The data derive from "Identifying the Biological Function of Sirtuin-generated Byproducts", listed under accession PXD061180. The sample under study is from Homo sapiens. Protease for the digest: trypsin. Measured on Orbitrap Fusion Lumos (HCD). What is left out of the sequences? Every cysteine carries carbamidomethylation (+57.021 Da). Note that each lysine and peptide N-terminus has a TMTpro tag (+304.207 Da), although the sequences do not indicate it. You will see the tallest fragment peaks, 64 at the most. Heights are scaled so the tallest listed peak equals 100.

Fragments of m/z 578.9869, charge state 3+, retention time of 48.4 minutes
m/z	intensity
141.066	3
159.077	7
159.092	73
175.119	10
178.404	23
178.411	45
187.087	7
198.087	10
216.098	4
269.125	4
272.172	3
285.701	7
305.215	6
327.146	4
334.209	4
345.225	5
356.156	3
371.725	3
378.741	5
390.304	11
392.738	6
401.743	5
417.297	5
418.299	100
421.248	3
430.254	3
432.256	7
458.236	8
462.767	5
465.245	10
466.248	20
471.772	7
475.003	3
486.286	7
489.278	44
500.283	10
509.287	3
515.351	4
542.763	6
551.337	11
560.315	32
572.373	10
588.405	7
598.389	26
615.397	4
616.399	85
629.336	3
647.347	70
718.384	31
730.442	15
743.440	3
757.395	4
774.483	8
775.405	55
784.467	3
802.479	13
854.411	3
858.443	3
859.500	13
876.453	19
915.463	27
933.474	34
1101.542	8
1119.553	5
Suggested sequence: LPTWGTGASAGSGLR (confidence 99%)
Elemental formula: C70[13C]7H124N20[15N]2O23 | Share of listed intensity explained: 75% | Cleavages seen: 13 of 14 | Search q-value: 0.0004 | From protein: Period circadian protein homolog 1 (PER1, O15534) | Protein's organism: Homo sapiens | Residues the ladder does not order: G13-L14
Matched peaks: 175.119 [y1] | 345.225 [y3] | 432.256 [y4] | 489.278 [y5] | 560.315 [y6] | 647.347 [y7] | 718.384 [y8] | 775.405 [y9] | 876.453 [y10] | 933.474 [y11] | 1119.553 [y12] | 418.299 [b1] | 515.351 [b2] | 616.399 [b3] | 802.479 [b4] | 859.500 [b5] | 629.336 [y7-H2O] | 757.395 [y9-H2O] | 858.443 [y10-H2O] | 915.463 [y11-H2O] | 458.236 [y11-H2O 2+] | 1101.542 [y12-H2O] | 598.389 [b3-H2O] | 784.467 [b4-H2O] | 390.304 [a1] | 588.405 [a3] | 774.483 [a4] | 141.066 [int. GT-H2O] | 159.077 [int. GT] | 198.087 [int. GTG-H2O] | 216.098 [int. GTG] | 159.092 [imm(W)] | 305.215 [tag ion]